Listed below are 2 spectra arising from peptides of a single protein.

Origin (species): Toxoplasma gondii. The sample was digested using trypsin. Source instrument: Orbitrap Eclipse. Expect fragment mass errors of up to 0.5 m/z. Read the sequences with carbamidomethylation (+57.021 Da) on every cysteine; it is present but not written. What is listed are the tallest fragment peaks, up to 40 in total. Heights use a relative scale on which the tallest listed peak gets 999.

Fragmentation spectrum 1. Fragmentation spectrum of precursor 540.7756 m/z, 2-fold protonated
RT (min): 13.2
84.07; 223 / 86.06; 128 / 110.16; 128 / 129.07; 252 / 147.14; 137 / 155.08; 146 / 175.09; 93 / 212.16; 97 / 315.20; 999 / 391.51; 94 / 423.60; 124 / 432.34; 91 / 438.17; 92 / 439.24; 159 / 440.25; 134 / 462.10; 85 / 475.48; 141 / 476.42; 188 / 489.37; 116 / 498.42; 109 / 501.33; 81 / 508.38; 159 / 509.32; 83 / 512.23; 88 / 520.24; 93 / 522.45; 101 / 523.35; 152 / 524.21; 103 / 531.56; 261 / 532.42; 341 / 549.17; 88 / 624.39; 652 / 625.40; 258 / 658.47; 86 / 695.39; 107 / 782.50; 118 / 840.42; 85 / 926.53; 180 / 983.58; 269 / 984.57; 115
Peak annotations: 155.08 b2; 175.09 y1; 212.16 b3; 439.24 b6-H2O; 624.39 y6; 625.40 y6 13C; 695.39 y7; 782.50 y8; 926.53 y10; 983.58 y11; 984.57 y11 13C
Proposed sequence: PGGSSAPSPAPR [confident, 99%]

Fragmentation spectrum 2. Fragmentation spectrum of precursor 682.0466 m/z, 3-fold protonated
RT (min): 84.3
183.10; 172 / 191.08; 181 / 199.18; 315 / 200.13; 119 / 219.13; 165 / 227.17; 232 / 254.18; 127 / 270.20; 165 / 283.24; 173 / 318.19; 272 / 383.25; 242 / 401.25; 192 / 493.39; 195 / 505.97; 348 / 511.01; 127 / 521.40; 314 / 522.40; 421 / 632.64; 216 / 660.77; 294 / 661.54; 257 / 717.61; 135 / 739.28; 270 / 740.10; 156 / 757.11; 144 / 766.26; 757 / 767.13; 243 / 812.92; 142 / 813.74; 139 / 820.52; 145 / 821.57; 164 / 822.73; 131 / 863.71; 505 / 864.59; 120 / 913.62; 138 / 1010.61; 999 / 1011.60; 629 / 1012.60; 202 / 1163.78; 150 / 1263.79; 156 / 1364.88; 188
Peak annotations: 199.18 a2; 227.17 b2; 270.20 y2-H2O; 383.25 b4-H2O; 401.25 b4; 505.97 y8 2+; 511.01 y14 3+; 522.40 y4; 632.64 y11 2+; 660.77 y12 2+; 717.61 y13 2+; 757.11 y14-H2O 2+; 766.26 y14 2+; 821.57 b16-H2O 2+; 913.62 y7; 1010.61 y8; 1011.60 y8 13C; 1263.79 y11
Proposed sequence: LLSSLPLGPGVPEFDHPLR [confident, 99%]

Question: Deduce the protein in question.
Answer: Serine-rich adhesin platelets domain-containing (TGME49_310970, S8EYB9).